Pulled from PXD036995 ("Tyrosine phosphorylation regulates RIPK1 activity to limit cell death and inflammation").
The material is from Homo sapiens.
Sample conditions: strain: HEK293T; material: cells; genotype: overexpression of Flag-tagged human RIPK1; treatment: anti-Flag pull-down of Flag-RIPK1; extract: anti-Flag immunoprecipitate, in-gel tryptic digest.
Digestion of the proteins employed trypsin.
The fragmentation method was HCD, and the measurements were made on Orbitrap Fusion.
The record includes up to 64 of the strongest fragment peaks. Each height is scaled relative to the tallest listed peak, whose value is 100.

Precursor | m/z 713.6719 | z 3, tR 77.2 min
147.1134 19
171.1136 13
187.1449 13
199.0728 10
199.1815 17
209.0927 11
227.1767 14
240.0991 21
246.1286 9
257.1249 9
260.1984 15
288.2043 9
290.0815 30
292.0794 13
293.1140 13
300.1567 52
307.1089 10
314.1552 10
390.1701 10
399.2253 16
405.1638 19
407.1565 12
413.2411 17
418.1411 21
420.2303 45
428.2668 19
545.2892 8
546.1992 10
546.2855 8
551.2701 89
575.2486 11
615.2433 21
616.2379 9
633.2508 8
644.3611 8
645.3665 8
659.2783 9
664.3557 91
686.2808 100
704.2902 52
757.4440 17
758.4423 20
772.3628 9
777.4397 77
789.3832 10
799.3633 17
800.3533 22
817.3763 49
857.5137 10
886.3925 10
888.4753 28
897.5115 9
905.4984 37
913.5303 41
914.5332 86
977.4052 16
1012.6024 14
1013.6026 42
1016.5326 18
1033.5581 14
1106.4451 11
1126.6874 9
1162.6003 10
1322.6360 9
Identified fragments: 147.1134 = y1 +K | 260.1984 = y2 +I | 420.2303 = y3 +C[Carbamidomethyl] | 551.2701 = y4 +M | 664.3557 = y5 +I | 777.4397 = y6 +L | 905.4984 = y7 +Q | 1033.5581 = y8 +Q | 1162.6003 = y9 +E | 1322.6360 = y10 +C[Carbamidomethyl] | 390.1701 = b3 +EPY | 633.2508 = b5 +EN | 704.2902 = b6 +A | 817.3763 = b7 +I | 977.4052 = b8 +C[Carbamidomethyl] | 1106.4451 = b9 +E | 888.4753 = y7-NH3 | 1016.5326 = y8-NH3 | 209.0927 = b2-H2O | 615.2433 = b5-H2O | 686.2808 = b6-H2O | 799.3633 = b7-H2O | 800.3533 = b7-NH3 | 789.3832 = a7 | 199.1815 = internal-LI-CO | 227.1767 = internal-LI | 257.1249 = internal-QQ | 290.0815 = internal-C[Carbamidomethyl]E | 292.0794 = internal-MC[Carbamidomethyl] | 293.1140 = internal-YE | 405.1638 = internal-IMC[Carbamidomethyl] | 407.1565 = internal-YEN | 418.1411 = internal-C[Carbamidomethyl]EQ | 546.1992 = internal-C[Carbamidomethyl]EQQ | 575.2486 = internal-PYENA
Sequence: EPYENAIC[Carbamidomethyl]EQQLIMC[Carbamidomethyl]IK (99%)
Modifications: carbamidomethylation on C8 and carbamidomethylation on C15
Precursor error: +4.3 ppm
Intensity explained: 65%
Bonds covered: 13 of 16
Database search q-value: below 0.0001
From protein: Receptor-interacting serine/threonine-protein kinase 1 (RIPK1, Q13546)
Species: Homo sapiens
Stretches of unproven order: E1-Y3, E4-N5
Another precursor seems to contribute: IGELVGVLVNHFK (2+, m/z 712.92): 171.1136 = b2 | 300.1567 = b3 | 413.2411 = b4 | 545.2892 = y4 | 757.4440 = y6 | 913.5303 = y8 | 1012.6024 = y9